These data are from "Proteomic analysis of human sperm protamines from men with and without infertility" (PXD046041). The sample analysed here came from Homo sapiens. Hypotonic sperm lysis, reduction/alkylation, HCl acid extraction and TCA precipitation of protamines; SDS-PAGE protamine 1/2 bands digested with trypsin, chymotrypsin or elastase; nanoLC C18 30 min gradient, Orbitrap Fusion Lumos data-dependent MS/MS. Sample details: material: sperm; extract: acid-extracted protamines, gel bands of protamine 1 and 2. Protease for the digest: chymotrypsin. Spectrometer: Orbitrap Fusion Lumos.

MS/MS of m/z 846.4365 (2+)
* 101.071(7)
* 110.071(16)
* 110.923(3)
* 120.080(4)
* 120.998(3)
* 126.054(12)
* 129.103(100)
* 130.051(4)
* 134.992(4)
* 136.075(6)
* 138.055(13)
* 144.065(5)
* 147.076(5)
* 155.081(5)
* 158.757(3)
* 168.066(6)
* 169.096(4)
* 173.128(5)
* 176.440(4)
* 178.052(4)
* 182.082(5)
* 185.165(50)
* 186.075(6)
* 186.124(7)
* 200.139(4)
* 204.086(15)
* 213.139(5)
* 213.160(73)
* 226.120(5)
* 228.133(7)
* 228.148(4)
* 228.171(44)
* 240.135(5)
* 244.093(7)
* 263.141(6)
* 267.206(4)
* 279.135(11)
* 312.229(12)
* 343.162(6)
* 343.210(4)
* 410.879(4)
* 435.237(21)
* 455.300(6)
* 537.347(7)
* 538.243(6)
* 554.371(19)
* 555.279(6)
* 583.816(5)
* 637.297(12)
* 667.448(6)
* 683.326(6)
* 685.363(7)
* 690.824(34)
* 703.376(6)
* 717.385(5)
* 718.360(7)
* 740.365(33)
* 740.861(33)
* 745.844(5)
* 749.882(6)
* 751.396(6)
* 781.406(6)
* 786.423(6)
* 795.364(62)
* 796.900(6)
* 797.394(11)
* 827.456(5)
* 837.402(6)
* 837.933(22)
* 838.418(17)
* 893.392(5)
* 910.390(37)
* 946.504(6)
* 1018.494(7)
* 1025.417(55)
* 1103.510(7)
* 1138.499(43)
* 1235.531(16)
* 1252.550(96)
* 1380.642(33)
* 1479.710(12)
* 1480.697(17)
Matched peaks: 136.08 imm Y, 182.08 y1, 185.17 a2, 200.14 int NI-28, 213.16 b2, 228.13 int NI, 228.17 int VK, 279.14 y2, 312.23 b3, 343.16 int NID, 435.24 y3, 455.30 int IVKN, 537.35 b5-17, 554.37 b5, 637.30 y5, 667.45 b6, 690.82 y12^2, 740.37 y13^2, 740.86 y13^2 M+1, 795.36 y7, 796.90 y14^2, 910.39 y8, 1025.42 y9, 1138.50 y10, 1235.53 y11-17, 1252.55 y11, 1380.64 y12, 1479.71 y13
Top hit: VIVKNIDDGTSDRPY
ID confidence: 0.99
Runners-up: none
Formula: C73H118N20O26; Mass error: +3.4 ppm; Matched intensity: 62%; Cleavages seen: 12 of 14; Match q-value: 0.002; Source protein: Large ribosomal subunit protein eL27 (RPL27, P61353); Position in protein: 24-38; Order not fixed by the main ion series: G9-T10, S11-D12